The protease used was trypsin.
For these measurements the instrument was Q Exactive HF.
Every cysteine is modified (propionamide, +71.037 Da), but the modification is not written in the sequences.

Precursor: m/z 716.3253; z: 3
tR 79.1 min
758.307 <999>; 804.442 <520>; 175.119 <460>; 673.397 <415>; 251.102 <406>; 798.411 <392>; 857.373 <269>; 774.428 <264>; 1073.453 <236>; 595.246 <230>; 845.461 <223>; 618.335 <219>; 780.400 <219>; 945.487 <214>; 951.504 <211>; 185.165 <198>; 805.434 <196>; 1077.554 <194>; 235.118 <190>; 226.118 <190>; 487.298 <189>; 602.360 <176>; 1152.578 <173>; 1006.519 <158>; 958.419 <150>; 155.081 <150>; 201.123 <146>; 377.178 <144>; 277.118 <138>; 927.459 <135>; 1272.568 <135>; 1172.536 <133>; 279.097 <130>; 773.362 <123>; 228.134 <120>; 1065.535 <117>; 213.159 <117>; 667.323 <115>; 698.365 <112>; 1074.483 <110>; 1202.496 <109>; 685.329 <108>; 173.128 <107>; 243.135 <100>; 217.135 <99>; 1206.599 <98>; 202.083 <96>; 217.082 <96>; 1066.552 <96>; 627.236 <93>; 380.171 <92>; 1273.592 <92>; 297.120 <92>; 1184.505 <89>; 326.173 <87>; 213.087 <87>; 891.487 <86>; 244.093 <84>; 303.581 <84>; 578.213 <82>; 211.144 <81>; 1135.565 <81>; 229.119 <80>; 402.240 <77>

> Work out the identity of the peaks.
y1 175.119
y3 377.178
y4 595.246
y5 758.307
y6 857.373
y7 958.419
y8 1073.453
y9 1202.496
b2 235.118
b6 685.329
b7 798.411
b8 945.487
y4-NH3 578.213
b3-H2O 380.171
b6-H2O 667.323
b7-H2O 780.400
b8-H2O 927.459
b11-H2O 1272.568

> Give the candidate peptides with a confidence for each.
HPYSISLFEDTVYW(diox)SDR
Estimated confidence: 90%
Next best: nothing close

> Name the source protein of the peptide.
Low-density lipoprotein receptor-related protein 2 (LRP2, F1N6H1), residues 1644 to 1660.

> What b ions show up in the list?
b2, b6, b7 and b8.

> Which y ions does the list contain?
y1, y3, y4, y5, y6, y7, y8 and y9.

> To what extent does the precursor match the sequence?
Computed m/z 716.3287, giving -4.8 ppm error.